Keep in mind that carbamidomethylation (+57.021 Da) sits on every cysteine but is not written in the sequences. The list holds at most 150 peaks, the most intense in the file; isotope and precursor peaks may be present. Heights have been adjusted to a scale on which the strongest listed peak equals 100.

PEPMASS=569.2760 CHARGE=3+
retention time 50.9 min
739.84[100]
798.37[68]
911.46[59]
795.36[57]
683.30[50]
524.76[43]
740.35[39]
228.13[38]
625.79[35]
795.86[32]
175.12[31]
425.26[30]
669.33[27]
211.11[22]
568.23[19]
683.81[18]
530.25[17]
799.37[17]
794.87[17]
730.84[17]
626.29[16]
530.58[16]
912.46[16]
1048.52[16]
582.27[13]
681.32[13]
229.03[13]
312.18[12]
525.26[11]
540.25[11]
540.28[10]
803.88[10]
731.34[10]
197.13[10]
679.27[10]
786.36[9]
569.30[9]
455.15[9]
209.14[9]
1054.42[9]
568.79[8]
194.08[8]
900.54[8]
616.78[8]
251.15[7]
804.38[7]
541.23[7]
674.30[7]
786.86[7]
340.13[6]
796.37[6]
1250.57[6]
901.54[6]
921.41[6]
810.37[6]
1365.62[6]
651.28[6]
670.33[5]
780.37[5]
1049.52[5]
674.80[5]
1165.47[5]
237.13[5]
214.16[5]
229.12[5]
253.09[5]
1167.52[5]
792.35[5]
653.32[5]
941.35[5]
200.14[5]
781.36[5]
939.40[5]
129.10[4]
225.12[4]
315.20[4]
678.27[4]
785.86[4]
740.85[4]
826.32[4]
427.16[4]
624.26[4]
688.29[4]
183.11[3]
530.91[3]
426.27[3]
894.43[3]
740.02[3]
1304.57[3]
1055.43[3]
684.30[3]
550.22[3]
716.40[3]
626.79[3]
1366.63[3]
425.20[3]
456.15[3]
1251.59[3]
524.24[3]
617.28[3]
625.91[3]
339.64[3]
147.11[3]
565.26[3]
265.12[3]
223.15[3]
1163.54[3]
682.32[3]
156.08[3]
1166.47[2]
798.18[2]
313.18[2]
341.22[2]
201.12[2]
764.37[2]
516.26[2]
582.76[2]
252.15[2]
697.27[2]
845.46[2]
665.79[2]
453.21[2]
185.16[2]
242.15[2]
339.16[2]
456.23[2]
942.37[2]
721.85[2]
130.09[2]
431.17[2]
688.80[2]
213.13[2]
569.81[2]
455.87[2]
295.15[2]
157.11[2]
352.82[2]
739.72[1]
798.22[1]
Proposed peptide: VQLDSDHLEEDIHR 0.99
Elemental formula: C71H112N22O27
Precursor error: -0.3 ppm
Intensity explained: 68%
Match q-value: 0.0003
Organism: Homo sapiens
Measured neutral mass: 1704.806 Da
Order not fixed by the main ion series: E10-D11
Marked peaks: 157.11: y(1)-H2O; 175.12: y(1); 200.14: a(2); 201.12: LD-CO internal; 211.11: b(2)-NH3; 213.13: y(3)++; 214.16: QL-CO internal; 223.15: HL-CO internal; 228.13: b(2); 229.12: LD internal; 242.15: QL internal; 251.15: HL internal; 253.09: DH internal; 295.15: y(2)-NH3; 312.18: y(2); 313.18: y(2) 13C; 340.13: SDH internal; 341.22: b(3); 425.26: y(3); 453.21: SDHL internal; 455.15: DSDH internal; 456.15: DSDH internal 13C; 456.23: y(7)++; 524.76: y(8)++; 525.26: y(8)++ 13C; 582.27: y(9)++; 616.78: y(10)-H2O++; 617.28: y(10)-H2O++ 13C; 625.79: y(10)++; 626.29: y(10)++ 13C; 626.79: y(10)++ 13C2; 669.33: y(5); 670.33: y(5) 13C; 674.30: y(11)-H2O++; 674.80: y(11)-NH3++; 683.30: y(11)++; 683.81: y(11)++ 13C; 684.30: y(11)++ 13C2; 730.84: y(12)-H2O++; 731.34: y(12)-H2O++ 13C; 739.84: y(12)++; 740.35: y(12)++ 13C; 740.85: y(12)++ 13C2; 780.37: y(6)-H2O; 794.87: y(13)-H2O++; 795.36: b(7); 796.37: b(7) 13C; 798.37: y(6); 799.37: y(6) 13C; 803.88: y(13)++; 804.38: y(13)++ 13C; 894.43: y(7)-NH3; 911.46: y(7); 912.46: y(7) 13C; 1048.52: y(8); 1049.52: y(8) 13C; 1163.54: y(9); 1250.57: y(10)

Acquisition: Biological source: Homo sapiens. Sarkosyl-insoluble pellets from frontal cortex of Alzheimer's disease brains were analysed by quantitative proteomics to measure amyloid-beta and tau peptides and their modifications. All runs are from AD brains; there is no control group. Sample details: material: frontal cortex; clinical group: Alzheimer's disease. The digest was prepared with trypsin. Mass spectrometer Orbitrap Eclipse, fragmentation HCD.